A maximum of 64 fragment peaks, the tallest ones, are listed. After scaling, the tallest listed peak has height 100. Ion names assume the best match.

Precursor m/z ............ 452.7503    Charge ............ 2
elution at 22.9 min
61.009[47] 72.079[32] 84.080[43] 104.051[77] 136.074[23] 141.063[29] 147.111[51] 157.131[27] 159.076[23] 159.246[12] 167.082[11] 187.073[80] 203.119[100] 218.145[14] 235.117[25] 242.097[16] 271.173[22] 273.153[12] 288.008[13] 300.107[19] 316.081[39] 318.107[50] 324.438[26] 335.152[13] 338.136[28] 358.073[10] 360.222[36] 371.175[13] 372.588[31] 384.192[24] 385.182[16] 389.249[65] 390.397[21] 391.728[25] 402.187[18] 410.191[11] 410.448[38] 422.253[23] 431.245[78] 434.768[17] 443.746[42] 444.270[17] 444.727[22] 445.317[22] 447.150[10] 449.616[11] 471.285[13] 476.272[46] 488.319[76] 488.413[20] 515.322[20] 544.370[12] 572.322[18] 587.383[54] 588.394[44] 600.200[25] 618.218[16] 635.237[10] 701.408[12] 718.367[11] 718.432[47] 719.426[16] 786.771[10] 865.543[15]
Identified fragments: 147.111 [y1], 389.249 [y3], 488.319 [y4], 587.383 [y5], 718.432 [y6], 187.073 [b2], 318.107 [b3], 471.285 [y4-17], 701.408 [y6-17], 300.107 [b3-18], 159.076 [a2], 443.746 [p-18^2], 72.079 [imm. V], 84.080 [imm. K-17], 104.051 [imm. M]
Putative peptide: GEMVVK(carb)AK, probability 85%
Chemical formula: C38H69N11O12S
Precursor mass error: +1.4 ppm
Share of listed intensity explained: 37%
Bond coverage: 5 of 7
Order not fixed by the main ion series: G1-E2, K6-A7

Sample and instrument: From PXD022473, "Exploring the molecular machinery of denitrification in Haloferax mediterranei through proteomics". This one is from Haloferax mediterranei ATCC 33500. Sample details: strain: R-4 (ATCC 33500); material: membrane fraction (detergent micelles); genotype: wild type; treatment: anaerobic with 50 mM nitrate (denitrifying); time: 6 days anaerobic incubation; medium: 20% salt water with 0.5% yeast extract; extract: Triton X-100 solubilised membrane proteins; method: reversed-phase peptide LC, positive ESI QTOF, Auto MS/MS. The sample was digested using trypsin. How were the ions fragmented? By CID.